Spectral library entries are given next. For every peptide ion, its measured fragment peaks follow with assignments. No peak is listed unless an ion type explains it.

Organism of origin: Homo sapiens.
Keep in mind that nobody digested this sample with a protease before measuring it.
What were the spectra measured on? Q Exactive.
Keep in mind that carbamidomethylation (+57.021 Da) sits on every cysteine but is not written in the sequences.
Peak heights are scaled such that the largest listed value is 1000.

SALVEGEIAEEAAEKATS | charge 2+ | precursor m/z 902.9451
```text
    159.08; 153 (b2)
    207.10; 189 (y2)
    229.12; 110 (int VE)
    272.16; 1000 (b3)
    343.23; 113 (a4)
    371.23; 398 (b4)
    406.23; 242 (y4)
    500.27; 140 (b5)
    606.31; 108 (y6)
    668.32; 110 (b7-H2O)
    677.35; 149 (y7)
    686.33; 242 (b7)
    799.42; 149 (b8)
    806.39; 137 (y8)
    870.46; 125 (b9)
    893.93; 99 (prec-H2O 2+)
    894.44; 143 (prec-NH3 2+)
    935.43; 163 (y9)
    1006.47; 549 (y10)
    1119.55; 370 (y11)
    1305.62; 367 (y13)
    1416.64; 110 (y14-H2O)
    1434.65; 719 (y14)
    1533.72; 125 (y15)
    1699.84; 248 (b17)
```
Reliability: 99%